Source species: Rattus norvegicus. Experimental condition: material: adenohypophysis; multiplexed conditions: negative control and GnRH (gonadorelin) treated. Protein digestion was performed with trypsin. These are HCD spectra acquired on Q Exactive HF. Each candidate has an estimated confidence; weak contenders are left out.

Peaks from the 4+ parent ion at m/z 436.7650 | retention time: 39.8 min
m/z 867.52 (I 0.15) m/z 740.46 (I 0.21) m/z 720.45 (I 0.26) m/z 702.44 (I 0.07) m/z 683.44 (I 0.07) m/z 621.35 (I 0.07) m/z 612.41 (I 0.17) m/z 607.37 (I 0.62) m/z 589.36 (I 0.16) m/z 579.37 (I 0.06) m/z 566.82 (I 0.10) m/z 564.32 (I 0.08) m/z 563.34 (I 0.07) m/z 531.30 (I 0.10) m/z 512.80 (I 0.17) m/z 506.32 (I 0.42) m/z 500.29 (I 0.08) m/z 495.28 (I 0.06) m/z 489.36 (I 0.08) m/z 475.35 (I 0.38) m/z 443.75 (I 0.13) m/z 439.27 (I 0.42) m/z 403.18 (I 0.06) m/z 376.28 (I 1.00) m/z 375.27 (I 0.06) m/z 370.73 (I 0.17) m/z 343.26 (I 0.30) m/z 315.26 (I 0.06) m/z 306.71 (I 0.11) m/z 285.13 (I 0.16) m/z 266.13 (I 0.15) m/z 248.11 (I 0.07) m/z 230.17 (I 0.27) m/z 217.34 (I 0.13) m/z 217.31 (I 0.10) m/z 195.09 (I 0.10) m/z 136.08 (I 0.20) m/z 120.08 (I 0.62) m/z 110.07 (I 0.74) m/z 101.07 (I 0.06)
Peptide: [+229.1629]-LYTLFHGAHVK[+229.1629], probability 99%
Modifications: a TMT 6/10/11-plex tag on the N-terminus and a TMT 6/10/11-plex tag on K11 | Formula: C78[13C]8H132N18[15N]2O18 | Mass error: +4.1 ppm | Matched intensity: 88% | Bonds covered: 10 of 10 | Taxon: Rattus norvegicus | Order taken from the database: none
Assigned peaks:
m/z 867.52 (I 0.15)(b5+) m/z 740.46 (I 0.21)(y5+) m/z 720.45 (I 0.26)(b4+) m/z 702.44 (I 0.07)(b4-H2O+) m/z 683.44 (I 0.07)(y4+) m/z 621.35 (I 0.07)(?) m/z 612.41 (I 0.17)(y3+) m/z 607.37 (I 0.62)(b3+) m/z 589.36 (I 0.16)(b3-H2O+) m/z 579.37 (I 0.06)(a3+) m/z 566.82 (I 0.10)(b8++) m/z 564.32 (I 0.08)(?) m/z 563.34 (I 0.07)(?) m/z 531.30 (I 0.10)(b7++) m/z 512.80 (I 0.17)(y7++) m/z 506.32 (I 0.42)(b2+) m/z 500.29 (I 0.08)(?) m/z 495.28 (I 0.06)(?) m/z 489.36 (I 0.08)(?) m/z 475.35 (I 0.38)(y2+) m/z 443.75 (I 0.13)(?) m/z 439.27 (I 0.42)(y6++) m/z 403.18 (I 0.06)(int. HGAH) m/z 376.28 (I 1.00)(y1+) m/z 375.27 (I 0.06)(?) m/z 370.73 (I 0.17)(y5++) m/z 343.26 (I 0.30)(b1+) m/z 315.26 (I 0.06)(a1+) m/z 306.71 (I 0.11)(y3++) m/z 285.13 (I 0.16)(int. FH) m/z 266.13 (I 0.15)(int. HGA) m/z 248.11 (I 0.07)(?) m/z 230.17 (I 0.27)(intact tag) m/z 217.34 (I 0.13)(?) m/z 217.31 (I 0.10)(?) m/z 195.09 (I 0.10)(int. HG) m/z 136.08 (I 0.20)(immonium Y) m/z 120.08 (I 0.62)(immonium F) m/z 110.07 (I 0.74)(immonium H) m/z 101.07 (I 0.06)(?)